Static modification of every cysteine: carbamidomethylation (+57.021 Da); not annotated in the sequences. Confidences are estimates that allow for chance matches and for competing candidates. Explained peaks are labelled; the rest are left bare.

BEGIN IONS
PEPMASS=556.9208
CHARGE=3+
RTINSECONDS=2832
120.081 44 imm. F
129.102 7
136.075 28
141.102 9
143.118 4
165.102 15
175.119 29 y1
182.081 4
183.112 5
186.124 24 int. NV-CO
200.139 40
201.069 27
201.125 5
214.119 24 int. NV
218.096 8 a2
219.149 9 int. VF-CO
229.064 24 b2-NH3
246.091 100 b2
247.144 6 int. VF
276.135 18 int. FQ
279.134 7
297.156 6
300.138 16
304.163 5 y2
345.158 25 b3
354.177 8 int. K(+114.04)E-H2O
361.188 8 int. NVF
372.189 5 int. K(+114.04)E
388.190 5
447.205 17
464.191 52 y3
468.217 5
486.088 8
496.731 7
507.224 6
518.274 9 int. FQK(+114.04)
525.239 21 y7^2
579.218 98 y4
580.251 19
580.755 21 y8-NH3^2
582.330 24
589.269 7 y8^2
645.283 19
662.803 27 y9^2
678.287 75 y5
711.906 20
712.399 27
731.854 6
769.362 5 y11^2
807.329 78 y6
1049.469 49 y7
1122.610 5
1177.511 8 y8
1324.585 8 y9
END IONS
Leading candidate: MNVFQK(+114.04)EVDCER
Probability correct: 99%
Error: +0.6 ppm
Share of listed intensity explained: 70%
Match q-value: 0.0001
From protein: NACHT, LRR and PYD domains-containing protein 3 (Nlrp3, Q8R4B8)
Organism: Mus musculus
Precursor neutral mass: 1667.741 Da
Order not shown by the fragments: none

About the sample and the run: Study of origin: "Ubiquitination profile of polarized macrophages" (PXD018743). The sample is from Mus musculus. Proteins were subjected to digestion with trypsin. Acquired on Q Exactive with HCD.